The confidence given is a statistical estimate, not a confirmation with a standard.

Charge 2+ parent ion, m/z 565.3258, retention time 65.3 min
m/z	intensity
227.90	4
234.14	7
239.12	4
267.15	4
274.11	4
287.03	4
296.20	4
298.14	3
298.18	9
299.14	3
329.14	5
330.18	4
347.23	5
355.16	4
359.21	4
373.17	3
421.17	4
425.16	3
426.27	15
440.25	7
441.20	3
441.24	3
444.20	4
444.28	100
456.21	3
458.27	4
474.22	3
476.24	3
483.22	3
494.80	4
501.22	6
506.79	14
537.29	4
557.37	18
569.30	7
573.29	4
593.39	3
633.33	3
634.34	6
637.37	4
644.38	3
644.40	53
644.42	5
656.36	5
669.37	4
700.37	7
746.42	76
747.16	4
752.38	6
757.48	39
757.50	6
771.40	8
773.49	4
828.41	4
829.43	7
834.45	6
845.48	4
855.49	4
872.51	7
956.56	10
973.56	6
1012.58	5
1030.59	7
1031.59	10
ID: VGTDISIPLSK, high, 99%
Chemical formula: C50H88N12O17
Theoretical neutral mass: 1128.6390 Da
Intensity explained: 50%
Cleavages seen: 9 of 10
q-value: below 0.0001
Source protein: Conserved oligomeric Golgi complex subunit 8 (cog8, Q96WW5)
Ions assigned:
444.28	y4
644.40	y6
757.48	y7
557.37	y5
426.27	y4-18
506.79	y10-18^2
298.18	internal SIP
234.14	y2
872.51	y8
1030.59	y10
973.56	y9
347.23	y3
1012.58	y10-18
355.16	b4-18
573.29	b6
373.17	b4

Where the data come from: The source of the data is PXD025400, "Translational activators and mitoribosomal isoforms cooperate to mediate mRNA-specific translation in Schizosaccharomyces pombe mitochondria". Organism of origin: Schizosaccharomyces pombe 927. The sample: material: mitochondria; extract: anti-cMyc immunoprecipitate. For digestion, trypsin was used. Data acquired on timsTOF Pro.